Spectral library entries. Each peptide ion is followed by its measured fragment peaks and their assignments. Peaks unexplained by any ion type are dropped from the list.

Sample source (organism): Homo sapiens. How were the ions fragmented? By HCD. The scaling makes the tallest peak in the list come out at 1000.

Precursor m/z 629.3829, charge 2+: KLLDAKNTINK
101.108 (43) a1+
129.102 (1000) y1-H2O+
130.087 (69) y1-NH3+
147.113 (146) y1+
200.138 (25) internal AK
224.177 (86) b2-H2O+
225.160 (32) b2-NH3+
242.187 (125) b2+
244.131 (77) y2-NH3+
261.155 (304) y2+
337.258 (32) b3-H2O+
355.269 (63) b3+
374.239 (29) y3+
470.299 (108) b4+
475.290 (40) y4+
508.790 (95) y9++
541.331 (26) b5+
547.818 (31) b10-NH3++
556.333 (71) b10++
556.819 (30) y10-NH3++
565.331 (199) y10++
589.328 (42) y5+
620.378 (221) parent-H2O++
620.872 (327) parent-NH3++
717.426 (94) y6+
788.467 (172) y7+
884.530 (26) b8+
903.488 (258) y8+
979.596 (42) b9-H2O+
997.601 (142) b9+
1016.573 (398) y9+
1111.636 (37) b10+
1112.624 (29) y10-NH3+
1129.661 (217) y10+
Estimated confidence: almost certain

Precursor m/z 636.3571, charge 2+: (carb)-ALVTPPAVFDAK
115.050 (98) b1+
120.081 (79) immonium F
129.102 (86) y1-H2O+
130.087 (25) y1-NH3+
147.113 (87) y1+
169.097 (72) internal PA
171.113 (88) internal AV
181.097 (52) internal TP-H2O
185.165 (39) internal LV-CO
187.071 (23) internal DA
199.108 (42) internal TP
200.139 (154) a2+
201.123 (150) y2-NH3+
213.160 (28) internal LV
218.150 (168) y2+
228.134 (950) b2+
266.150 (92) internal PPA
268.166 (52) internal PAV
296.197 (27) internal LVT-H2O
299.207 (41) a3+
314.208 (91) internal LVT
327.203 (216) b3+
333.178 (49) y3+
365.218 (163) internal PPAV
367.198 (48) internal TPPA
374.206 (40) y7++
415.235 (22) internal PAVF
422.732 (117) y8++
428.251 (45) b4+
480.245 (182) y4+
512.286 (78) internal PPAVF
513.784 (28) y10-H2O++
530.260 (70) internal PAVFD
579.314 (89) y5+
601.298 (21) internal PAVFDA
627.314 (236) internal PPAVFD
650.351 (62) y6+
747.404 (360) y7+
826.446 (54) y8-H2O+
844.457 (1000) y8+
945.504 (416) y9+
1044.574 (40) y10+
Estimated confidence: almost certain

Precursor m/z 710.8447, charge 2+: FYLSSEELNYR
120.082 (471) immonium F
136.076 (611) immonium Y
175.120 (40) y1+
283.146 (1000) a2+
311.140 (400) b2+
338.184 (47) y2+
565.313 (184) y4+
694.361 (219) y5+
823.399 (131) y6+
910.431 (264) y7+
997.464 (642) y8+
1110.552 (387) y9+
Estimated confidence: almost certain

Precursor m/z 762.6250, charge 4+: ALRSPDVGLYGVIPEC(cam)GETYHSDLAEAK
102.055 (38) immonium E
129.102 (125) y1-H2O+
130.086 (75) y1-NH3+
133.042 (33) immonium C(cam)
136.076 (411) immonium Y
147.113 (128) y1+
157.097 (25) internal VG
199.107 (96) internal PE-CO
201.123 (29) y2-NH3+
218.150 (122) y2+
227.101 (73) internal PE
320.159 (98) internal YGV
329.183 (25) y3-H2O+
387.132 (74) internal PEC(cam)
398.717 (38) b8++
455.259 (97) b9++
531.312 (100) y5+
536.790 (68) b10++
565.303 (216) b11++
569.583 (257) y15+++
573.198 (32) internal PEC(cam)GE
607.272 (38) y16+++
614.833 (37) b12++
640.344 (31) b6+
740.821 (145) y13++
796.437 (234) b8+
805.347 (37) y14++
844.863 (85) y15-H2O++
853.869 (1000) y15++
870.421 (81) y8+
881.513 (36) a9+
909.518 (271) b9+
910.407 (167) y16++
988.454 (126) y18++
1129.591 (177) b11+
1134.536 (55) y10+
1228.676 (133) b12+
Estimated confidence: almost certain

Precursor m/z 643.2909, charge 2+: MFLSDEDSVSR
120.081 (129) immonium F
173.128 (12) internal LS-CO
175.119 (64) y1+
201.123 (61) internal LS
233.164 (74) internal FL-CO
251.121 (1000) a2+
261.159 (35) internal FL
262.152 (34) y2+
279.116 (574) b2+
392.199 (98) b3+
448.251 (198) y4+
563.278 (124) y5+
568.764 (12) y10-H2O++
569.271 (13) y10-H2O++ isotope
692.321 (216) y6+
807.347 (297) y7+
876.362 (49) y8-H2O+
894.378 (979) y8+
989.453 (56) y9-H2O+
1007.462 (821) y9+
1154.535 (111) y10+
Estimated confidence: almost certain